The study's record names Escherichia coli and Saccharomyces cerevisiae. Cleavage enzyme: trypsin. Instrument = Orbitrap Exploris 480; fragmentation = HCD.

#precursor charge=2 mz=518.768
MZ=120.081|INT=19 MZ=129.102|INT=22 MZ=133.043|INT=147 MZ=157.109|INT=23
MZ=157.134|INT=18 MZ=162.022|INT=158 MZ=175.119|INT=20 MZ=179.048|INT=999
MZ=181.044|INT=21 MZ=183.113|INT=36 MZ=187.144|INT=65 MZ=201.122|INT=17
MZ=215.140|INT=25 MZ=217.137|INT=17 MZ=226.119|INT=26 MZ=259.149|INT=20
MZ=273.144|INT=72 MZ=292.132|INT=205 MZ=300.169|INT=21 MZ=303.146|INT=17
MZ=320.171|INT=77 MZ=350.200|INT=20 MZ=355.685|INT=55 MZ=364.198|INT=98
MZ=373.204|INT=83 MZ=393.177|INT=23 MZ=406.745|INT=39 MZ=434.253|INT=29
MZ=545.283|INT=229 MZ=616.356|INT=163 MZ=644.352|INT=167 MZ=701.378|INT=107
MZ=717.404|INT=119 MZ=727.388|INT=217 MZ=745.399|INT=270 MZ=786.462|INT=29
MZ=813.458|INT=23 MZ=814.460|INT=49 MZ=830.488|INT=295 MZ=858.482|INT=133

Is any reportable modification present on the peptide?
Yes. Present: carbamidomethylation on C8.

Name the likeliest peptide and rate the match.
#1 RYPQVTLC[+57.0215]: probable, 90%

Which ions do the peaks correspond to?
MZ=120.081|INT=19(none) MZ=129.102|INT=22(none) MZ=133.043|INT=147(immonium C(cam)) MZ=157.109|INT=23(none)
MZ=157.134|INT=18(none) MZ=162.022|INT=158(none) MZ=175.119|INT=20(none) MZ=179.048|INT=999(y1)
MZ=181.044|INT=21(none) MZ=183.113|INT=36(internal-VT-H2O) MZ=187.144|INT=65(internal-TL-CO) MZ=201.122|INT=17(internal-VT)
MZ=215.140|INT=25(internal-TL) MZ=217.137|INT=17(none) MZ=226.119|INT=26(internal-PQ) MZ=259.149|INT=20(none)
MZ=273.144|INT=72(b4^2) MZ=292.132|INT=205(y2) MZ=300.169|INT=21(none) MZ=303.146|INT=17(b2-NH3)
MZ=320.171|INT=77(b2) MZ=350.200|INT=20(none) MZ=355.685|INT=55(none) MZ=364.198|INT=98(b6-H2O^2)
MZ=373.204|INT=83(b6^2) MZ=393.177|INT=23(y3) MZ=406.745|INT=39(none) MZ=434.253|INT=29(none)
MZ=545.283|INT=229(b4) MZ=616.356|INT=163(a5) MZ=644.352|INT=167(b5) MZ=701.378|INT=107(none)
MZ=717.404|INT=119(a6) MZ=727.388|INT=217(b6-H2O) MZ=745.399|INT=270(b6) MZ=786.462|INT=29(none)
MZ=813.458|INT=23(none) MZ=814.460|INT=49(none) MZ=830.488|INT=295(a7) MZ=858.482|INT=133(b7)

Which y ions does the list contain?
y1, y2 and y3.

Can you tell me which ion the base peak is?
m/z 179.048 is assigned as y1, that is, the last residue (C), charge 1+.